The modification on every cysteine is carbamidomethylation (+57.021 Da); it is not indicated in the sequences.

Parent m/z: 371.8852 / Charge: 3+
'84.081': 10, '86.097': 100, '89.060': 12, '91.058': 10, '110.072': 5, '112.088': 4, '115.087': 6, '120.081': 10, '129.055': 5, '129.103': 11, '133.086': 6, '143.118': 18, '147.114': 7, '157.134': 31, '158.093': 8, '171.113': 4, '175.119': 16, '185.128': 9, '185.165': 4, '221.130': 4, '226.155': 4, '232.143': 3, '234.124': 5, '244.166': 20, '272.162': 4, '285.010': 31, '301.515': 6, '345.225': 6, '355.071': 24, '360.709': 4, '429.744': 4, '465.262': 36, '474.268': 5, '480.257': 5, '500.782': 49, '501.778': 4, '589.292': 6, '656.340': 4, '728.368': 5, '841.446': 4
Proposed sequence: LAALRDELGR
P(correct): 0.99
Runners-up: none close
Monoisotopic mass: 1112.6302 Da; Explained intensity: 60%; Backbone bonds with an ion: 8 of 9; Precursor neutral mass: 1112.634 Da; Residues the ladder does not order: L4-R5
Labelled peaks:
'84.081': 10 = none, '86.097': 100 = immonium L/I, '89.060': 12 = none, '91.058': 10 = none, '110.072': 5 = none, '112.088': 4 = immonium R-NH3, '115.087': 6 = none, '120.081': 10 = none, '129.055': 5 = none, '129.103': 11 = none, '133.086': 6 = none, '143.118': 18 = internal-LG-CO, '147.114': 7 = none, '157.134': 31 = a2, '158.093': 8 = y1-NH3, '171.113': 4 = internal-LG, '175.119': 16 = y1, '185.128': 9 = b2, '185.165': 4 = none, '221.130': 4 = none, '226.155': 4 = none, '232.143': 3 = y2, '234.124': 5 = none, '244.166': 20 = none, '272.162': 4 = none, '285.010': 31 = none, '301.515': 6 = none, '345.225': 6 = y3, '355.071': 24 = none, '360.709': 4 = none, '429.744': 4 = y7²⁺, '465.262': 36 = y8²⁺, '474.268': 5 = y4, '480.257': 5 = none, '500.782': 49 = y9²⁺, '501.778': 4 = none, '589.292': 6 = y5, '656.340': 4 = none, '728.368': 5 = y6-NH3, '841.446': 4 = y7-NH3

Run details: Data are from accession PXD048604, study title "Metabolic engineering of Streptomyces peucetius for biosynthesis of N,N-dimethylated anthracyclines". Taxon: Streptomyces peucetius subsp. caesius. The proteins were cleaved with trypsin. Note that the data were acquired on Q Exactive HF with HCD fragmentation.